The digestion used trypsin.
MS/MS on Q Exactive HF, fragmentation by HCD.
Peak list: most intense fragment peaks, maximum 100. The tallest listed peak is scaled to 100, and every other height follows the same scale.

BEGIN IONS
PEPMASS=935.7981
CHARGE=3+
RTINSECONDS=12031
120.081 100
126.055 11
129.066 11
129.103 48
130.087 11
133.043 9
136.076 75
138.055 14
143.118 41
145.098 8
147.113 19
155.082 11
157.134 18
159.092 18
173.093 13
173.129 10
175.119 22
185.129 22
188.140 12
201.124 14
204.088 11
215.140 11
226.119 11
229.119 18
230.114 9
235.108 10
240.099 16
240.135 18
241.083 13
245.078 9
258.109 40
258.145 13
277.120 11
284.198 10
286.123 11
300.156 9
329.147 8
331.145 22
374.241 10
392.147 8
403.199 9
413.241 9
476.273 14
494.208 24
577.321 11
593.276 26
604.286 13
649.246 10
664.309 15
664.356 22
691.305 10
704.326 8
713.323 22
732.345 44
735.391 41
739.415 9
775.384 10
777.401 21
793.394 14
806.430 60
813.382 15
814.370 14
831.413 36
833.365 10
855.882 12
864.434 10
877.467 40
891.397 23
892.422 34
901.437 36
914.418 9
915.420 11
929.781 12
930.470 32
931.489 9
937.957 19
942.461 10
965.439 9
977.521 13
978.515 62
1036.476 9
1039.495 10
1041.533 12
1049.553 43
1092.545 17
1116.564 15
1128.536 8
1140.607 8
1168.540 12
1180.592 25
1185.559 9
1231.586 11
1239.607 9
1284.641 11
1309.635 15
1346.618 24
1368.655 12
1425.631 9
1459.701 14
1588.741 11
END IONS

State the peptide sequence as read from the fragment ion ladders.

The 3+ precursor at m/z 935.7981 corresponds to a neutral mass of 2804.372 Da.

In the y series, reading runs from the C-terminus and begins at water plus a proton (19.018):
y1 147.113: +128.095 = K
y(n) 476.273: +329.160 = a gap that this step does not resolve
y(n) 577.321: +101.048 = T
y(n) 664.356: +87.035 = S
y(n) 735.391: +71.035 = A
y(n) 806.430: +71.039 = A
y(n) 877.467: +71.037 = A
y(n) 978.515: +101.048 = T
y(n) 1049.553: +71.038 = A
y(n) 1180.592: +131.039 = M
y(n) 1309.635: +129.043 = E
Taking the last y ion from MH+ leaves 1495.74 = a gap that this step does not resolve

Stepping through the b ions from the N-terminus, beginning from a proton (1.007):
b2 258.145: +257.138 = perhaps E + K, or R + T (order unknown)
b(n) 793.394: +535.249 = a gap that this step does not resolve
b(n) 864.434: +71.040 = A
b(n) 977.521: +113.087 = L/I
b(n) 1092.545: +115.024 = D
b(n) 1239.607: +147.062 = F
b(n) 1368.655: +129.048 = E

Joining the ladders at b 1368.655 and y 1309.635: 128.10 = Q

The steps fix [257.138 Da][535.249 Da]ALDFEQEMATAAAST[329.160 Da]K, where a mass stands for residues that they leave open. L is written for L/I.

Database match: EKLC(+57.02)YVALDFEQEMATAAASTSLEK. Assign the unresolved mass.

EK accounts for the 257.138 gap (calc. 257.138).
LC(+57.02)YV accounts for the 535.249 gap (calc. 535.246).
SLE accounts for the 329.160 gap (calc. 329.159).
Whole peptide: calculated 2804.325 Da, measured 2804.372.

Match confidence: 0.99
Fragment matches: {"120.081": "imm. F", "129.103": "y(1)-H2O", "130.087": "y(1)-NH3", "133.043": "imm. C(cam)", "136.076": "imm. Y", "147.113": "y(1)", "230.114": "AAS internal", "240.135": "b(2)-H2O", "258.145": "b(2)", "284.198": "VAL internal", "300.156": "ALD internal", "392.147": "DFE internal", "476.273": "y(4)", "494.208": "C(+57.02)YVA internal", "577.321": "y(5)", "664.356": "y(6)", "735.391": "y(7)", "775.384": "b(6)-H2O", "793.394": "b(6)", "806.430": "y(8)", "813.382": "b(13) 2+", "864.434": "b(7)", "877.467": "y(9)", "914.418": "b(15) 2+", "929.781": "parent-H2O 3+", "977.521": "b(8)", "978.515": "y(10)", "1049.553": "y(11)", "1092.545": "b(9)", "1180.592": "y(12)", "1239.607": "b(10)", "1309.635": "y(13)", "1368.655": "b(11)"}